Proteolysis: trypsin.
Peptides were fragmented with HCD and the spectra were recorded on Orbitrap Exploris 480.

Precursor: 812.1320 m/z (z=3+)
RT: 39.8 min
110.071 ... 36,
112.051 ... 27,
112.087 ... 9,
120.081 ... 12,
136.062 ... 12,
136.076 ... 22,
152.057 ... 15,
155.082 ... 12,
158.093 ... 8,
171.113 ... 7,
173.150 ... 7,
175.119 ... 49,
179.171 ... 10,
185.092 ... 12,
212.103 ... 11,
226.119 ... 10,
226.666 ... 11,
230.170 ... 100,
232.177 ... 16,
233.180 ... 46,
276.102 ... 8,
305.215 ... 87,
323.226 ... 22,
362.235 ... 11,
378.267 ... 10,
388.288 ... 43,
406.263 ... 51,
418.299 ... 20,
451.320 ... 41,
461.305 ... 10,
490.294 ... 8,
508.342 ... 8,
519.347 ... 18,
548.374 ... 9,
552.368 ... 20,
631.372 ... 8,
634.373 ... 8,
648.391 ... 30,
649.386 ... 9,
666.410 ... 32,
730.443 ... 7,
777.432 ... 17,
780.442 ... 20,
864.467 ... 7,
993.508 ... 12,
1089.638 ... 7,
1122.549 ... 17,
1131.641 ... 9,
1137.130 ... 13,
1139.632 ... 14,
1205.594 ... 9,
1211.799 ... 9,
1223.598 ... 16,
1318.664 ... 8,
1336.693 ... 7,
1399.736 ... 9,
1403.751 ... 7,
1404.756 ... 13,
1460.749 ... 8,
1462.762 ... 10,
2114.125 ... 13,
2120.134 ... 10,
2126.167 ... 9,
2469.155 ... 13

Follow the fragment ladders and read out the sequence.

The precursor is at m/z 812.1320, its charge is 3+, and its neutral mass is 2433.374 Da.

Series: y; read from: C-terminus; start: water plus a proton (19.018):
y1 451.320: +432.302 = K(+304.21)
y2 552.368: +101.048 = T
y3 666.410: +114.042 = N
y5 1211.799: +545.389 = a gap consistent with K(+304.21) + L/I
Delta (MH+ - last y): 1222.58 = a gap (residues unknown)

Here is the b series, read from the N-terminus and starting from a proton (1.007):
b1 406.263: +405.256 = T with the terminal +304.21
b2 519.347: +113.084 = L/I
b3 648.391: +129.044 = E
b4 777.432: +129.041 = E
b5 864.467: +87.035 = S
b6 993.508: +129.041 = E
b7 1122.549: +129.041 = E
b8 1223.598: +101.049 = T
b9 1336.693: +113.095 = L/I

Between the cleavages of b 1336.693 and y 666.410, by the precursor mass: 432.29 = K(+304.21)

Match = [TMTpro]-TIEESEETLK[TMTpro]NTK[TMTpro], mass (calc.) = 2433.378 Da. Telling L from I takes more than these masses.

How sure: 99%
Assigned peaks: 451.320 (y1), 552.368 (y2), 666.410 (y3), 1211.799 (y5), 406.263 (b1), 519.347 (b2), 648.391 (b3), 777.432 (b4), 864.467 (b5), 993.508 (b6), 1122.549 (b7), 1223.598 (b8), 1336.693 (b9), 649.386 (y3-NH3), 1205.594 (b8-H2O), 1318.664 (b9-H2O), 378.267 (a1), 305.215 (cleaved tag)